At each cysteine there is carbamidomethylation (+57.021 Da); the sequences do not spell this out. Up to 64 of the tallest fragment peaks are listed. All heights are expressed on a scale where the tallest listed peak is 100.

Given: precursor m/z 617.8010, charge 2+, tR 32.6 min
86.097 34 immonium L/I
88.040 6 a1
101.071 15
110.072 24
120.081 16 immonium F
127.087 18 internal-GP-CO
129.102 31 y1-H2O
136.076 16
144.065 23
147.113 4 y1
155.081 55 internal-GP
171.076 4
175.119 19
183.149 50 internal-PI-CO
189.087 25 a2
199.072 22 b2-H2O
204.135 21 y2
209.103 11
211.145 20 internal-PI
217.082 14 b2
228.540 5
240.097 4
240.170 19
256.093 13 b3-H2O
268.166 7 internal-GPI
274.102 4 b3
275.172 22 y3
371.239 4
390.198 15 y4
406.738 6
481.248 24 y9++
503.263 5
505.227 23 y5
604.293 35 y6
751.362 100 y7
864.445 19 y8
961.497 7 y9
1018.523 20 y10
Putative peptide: DTGPIFVDDAGK
Estimated confidence: very high, 99%
Modified residues: none; Calculated monoisotopic mass: 1233.5877 Da; Explained intensity: 80%; Bonds covered: 10 of 11; Species: Caulobacter vibrioides; Precursor neutral mass: 1233.587 Da; Order taken from the database: D1-T2

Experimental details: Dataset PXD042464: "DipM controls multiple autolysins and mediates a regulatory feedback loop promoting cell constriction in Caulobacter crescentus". The sample was obtained from Caulobacter vibrioides. The sample: strain: NA1000 derivative; material: cells; extract: anti-FLAG co-immunoprecipitation after formaldehyde crosslinking. enzyme=trypsin. The mass spectrometer used was Q Exactive Plus, with HCD as the fragmentation method.